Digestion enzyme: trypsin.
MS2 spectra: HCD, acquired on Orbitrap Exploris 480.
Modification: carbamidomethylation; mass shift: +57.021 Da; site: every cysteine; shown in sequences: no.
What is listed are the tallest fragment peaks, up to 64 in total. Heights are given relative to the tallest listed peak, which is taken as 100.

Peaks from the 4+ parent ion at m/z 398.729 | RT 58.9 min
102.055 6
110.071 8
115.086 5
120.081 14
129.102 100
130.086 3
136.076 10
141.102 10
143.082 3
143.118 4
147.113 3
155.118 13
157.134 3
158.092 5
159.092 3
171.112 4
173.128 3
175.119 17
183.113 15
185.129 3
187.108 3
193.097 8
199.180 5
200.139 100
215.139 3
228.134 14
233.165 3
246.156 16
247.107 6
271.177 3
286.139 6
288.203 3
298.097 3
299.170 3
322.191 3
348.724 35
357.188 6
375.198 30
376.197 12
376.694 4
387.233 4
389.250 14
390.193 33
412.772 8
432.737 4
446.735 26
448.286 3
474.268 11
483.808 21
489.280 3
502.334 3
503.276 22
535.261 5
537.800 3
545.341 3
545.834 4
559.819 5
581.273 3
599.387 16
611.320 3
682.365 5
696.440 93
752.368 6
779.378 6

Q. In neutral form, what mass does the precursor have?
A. By the relation M = (m/z − 1.00728) × 4, M is 1590.887 Da.

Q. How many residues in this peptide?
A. It contains 14 residues.

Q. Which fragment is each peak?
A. imm. E = 102.055, imm. H = 110.071, y1-NH3 = 158.092, y1 = 175.119, y2 = 246.156, y3-H2O = 357.188, y3 = 375.198, b7(2+) = 390.193, b8(2+) = 446.735, y4 = 474.268, b9(2+) = 503.276, b10(2+) = 559.819, b7 = 779.378

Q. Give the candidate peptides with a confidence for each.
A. SRETAPHILIVEAR (prob. 0.99)
Apparently also in the isolation window: NIAAKPPLTIR/3 at m/z 398.58, with b2 = 228.134, y2 = 288.203, b3 = 299.170, y3 = 389.250, y4 = 502.334, y5 = 599.387, y6 = 696.440